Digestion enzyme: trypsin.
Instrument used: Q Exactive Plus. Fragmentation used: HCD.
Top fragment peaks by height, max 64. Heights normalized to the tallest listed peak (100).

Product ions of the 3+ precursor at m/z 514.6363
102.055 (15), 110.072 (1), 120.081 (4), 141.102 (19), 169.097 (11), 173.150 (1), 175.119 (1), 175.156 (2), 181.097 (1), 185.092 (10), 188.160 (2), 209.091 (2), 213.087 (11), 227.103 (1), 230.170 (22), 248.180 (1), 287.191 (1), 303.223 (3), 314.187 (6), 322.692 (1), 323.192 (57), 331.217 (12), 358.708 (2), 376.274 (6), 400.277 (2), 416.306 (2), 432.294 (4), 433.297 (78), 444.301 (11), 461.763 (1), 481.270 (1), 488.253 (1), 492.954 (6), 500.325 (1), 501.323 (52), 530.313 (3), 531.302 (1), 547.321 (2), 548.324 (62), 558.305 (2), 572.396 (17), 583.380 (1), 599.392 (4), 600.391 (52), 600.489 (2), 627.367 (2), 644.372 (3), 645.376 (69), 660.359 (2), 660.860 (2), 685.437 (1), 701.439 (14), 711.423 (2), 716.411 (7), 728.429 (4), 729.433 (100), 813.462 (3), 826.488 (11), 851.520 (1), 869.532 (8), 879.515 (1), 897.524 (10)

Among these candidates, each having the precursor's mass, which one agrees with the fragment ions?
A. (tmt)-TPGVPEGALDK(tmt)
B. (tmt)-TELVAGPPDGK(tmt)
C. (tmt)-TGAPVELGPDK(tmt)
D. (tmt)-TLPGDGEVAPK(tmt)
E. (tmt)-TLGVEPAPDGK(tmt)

E

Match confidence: 0.99
Matched peaks: 102.055 is imm(E); 141.102 is internal PA-CO; 169.097 is internal PA; 185.092 is internal PD-CO; 209.091 is internal EP-H2O; 213.087 is internal PD; 227.103 is internal EP; 230.170 is tag ion; 303.223 is a1; 314.187 is y4-H2O++; 323.192 is y4++; 331.217 is b1; 358.708 is y5++; 376.274 is y1; 416.306 is a2; 433.297 is y2; 444.301 is b2; 501.323 is b3; 530.313 is y3-H2O; 531.302 is y3-NH3; 548.324 is y3; 572.396 is a4; 600.391 is b4; 627.367 is y4-H2O; 645.376 is y4; 701.439 is a5; 711.423 is b5-H2O; 716.411 is y5; 729.433 is b5; 813.462 is y6; 826.488 is b6; 869.532 is a7; 879.515 is b7-H2O; 897.524 is b7